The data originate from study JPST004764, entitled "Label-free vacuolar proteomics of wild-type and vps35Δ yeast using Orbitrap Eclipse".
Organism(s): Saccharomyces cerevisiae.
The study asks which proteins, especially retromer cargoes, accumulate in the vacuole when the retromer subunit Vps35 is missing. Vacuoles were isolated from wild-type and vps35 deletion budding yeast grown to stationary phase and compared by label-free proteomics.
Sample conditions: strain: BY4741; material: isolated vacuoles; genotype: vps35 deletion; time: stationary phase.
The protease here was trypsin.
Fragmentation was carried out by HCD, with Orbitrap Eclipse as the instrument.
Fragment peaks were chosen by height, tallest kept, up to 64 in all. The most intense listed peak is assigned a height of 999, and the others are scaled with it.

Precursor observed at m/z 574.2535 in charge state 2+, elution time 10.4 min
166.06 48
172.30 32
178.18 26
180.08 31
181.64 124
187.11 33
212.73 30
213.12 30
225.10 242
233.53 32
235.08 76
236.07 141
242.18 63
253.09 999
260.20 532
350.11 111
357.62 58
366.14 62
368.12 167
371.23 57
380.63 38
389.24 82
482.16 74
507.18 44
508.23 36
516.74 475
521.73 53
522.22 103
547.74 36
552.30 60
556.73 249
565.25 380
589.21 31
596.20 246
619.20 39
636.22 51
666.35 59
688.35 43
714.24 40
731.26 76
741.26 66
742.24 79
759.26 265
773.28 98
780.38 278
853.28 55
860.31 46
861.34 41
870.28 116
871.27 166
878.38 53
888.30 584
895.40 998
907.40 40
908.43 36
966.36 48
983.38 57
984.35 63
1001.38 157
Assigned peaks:
260.20	y_2
389.24	y_3
552.30	y_4
666.35	y_5
780.38	y_6
895.40	y_7
516.74	y_8^2
253.09	b_2
368.12	b_3
482.16	b_4
596.20	b_5
759.26	b_6
888.30	b_7
1001.38	b_8
242.18	y_2-H2O
371.23	y_3-H2O
878.38	y_7-NH3
508.23	y_8-NH3^2
235.08	b_2-H2O
350.11	b_3-H2O
741.26	b_6-H2O
742.24	b_6-NH3
870.28	b_7-H2O
871.27	b_7-NH3
983.38	b_8-H2O
984.35	b_8-NH3
225.10	a_2
860.31	a_7
565.25	parent-H2O^2
Top candidate: DHDNNYELK
Estimated confidence: very strong
Alternative assignments: none in contention
Mass error: -1.5 ppm | Share of listed intensity explained: 79% | Protein: Heat shock protein 26 (HSP26, P15992) | Protein positions: 99-107 | Taxon: Saccharomyces cerevisiae | Measured neutral mass: 1146.492 Da